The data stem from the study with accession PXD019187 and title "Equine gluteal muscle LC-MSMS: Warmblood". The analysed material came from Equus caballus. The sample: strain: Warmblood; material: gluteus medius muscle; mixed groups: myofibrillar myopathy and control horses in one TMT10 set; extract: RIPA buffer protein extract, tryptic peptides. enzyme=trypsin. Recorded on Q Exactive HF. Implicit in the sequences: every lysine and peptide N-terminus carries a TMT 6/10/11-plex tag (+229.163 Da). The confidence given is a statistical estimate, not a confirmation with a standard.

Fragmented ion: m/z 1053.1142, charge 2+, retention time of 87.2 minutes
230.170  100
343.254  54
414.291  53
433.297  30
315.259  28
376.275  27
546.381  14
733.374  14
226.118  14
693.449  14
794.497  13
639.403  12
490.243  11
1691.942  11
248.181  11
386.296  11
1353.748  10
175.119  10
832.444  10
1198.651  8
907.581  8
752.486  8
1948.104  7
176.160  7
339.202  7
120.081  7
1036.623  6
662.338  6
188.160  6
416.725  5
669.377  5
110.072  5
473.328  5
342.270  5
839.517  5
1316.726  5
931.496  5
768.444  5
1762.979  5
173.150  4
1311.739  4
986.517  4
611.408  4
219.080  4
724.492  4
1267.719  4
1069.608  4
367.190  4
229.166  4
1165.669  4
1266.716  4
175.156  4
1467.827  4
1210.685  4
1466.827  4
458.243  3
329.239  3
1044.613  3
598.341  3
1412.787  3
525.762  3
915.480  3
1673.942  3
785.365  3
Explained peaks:
376.28 → y1
433.30 → y2
546.38 → y3
693.45 → y4
794.50 → y5
907.58 → y6
1036.62 → y7
1165.67 → y8
1266.72 → y9
1353.75 → y10
1466.83 → y11
1691.94 → y13
1762.98 → y14
343.25 → b1
414.29 → b2
639.40 → b4
752.49 → b5
839.52 → b6
1069.61 → b8
1198.65 → b9
1311.74 → b10
1412.79 → b11
1673.94 → y13-H2O
315.26 → a1
386.30 → a2
611.41 → a4
724.49 → a5
226.12 → internal-PQ
339.20 → internal-PQL
120.08 → immonium F
230.17 → intact tag
1267.72 → y9 isotope
1467.83 → y11 isotope
Peptide candidates:
1. IAPQLSTEELTFLGK | 99%
Chemical formula: C91[13C]8H163N19[15N]2O28
Theoretical neutral mass: 2104.2186 Da
Precursor mass error: -2.2 ppm
Cleavages seen: 13 of 14
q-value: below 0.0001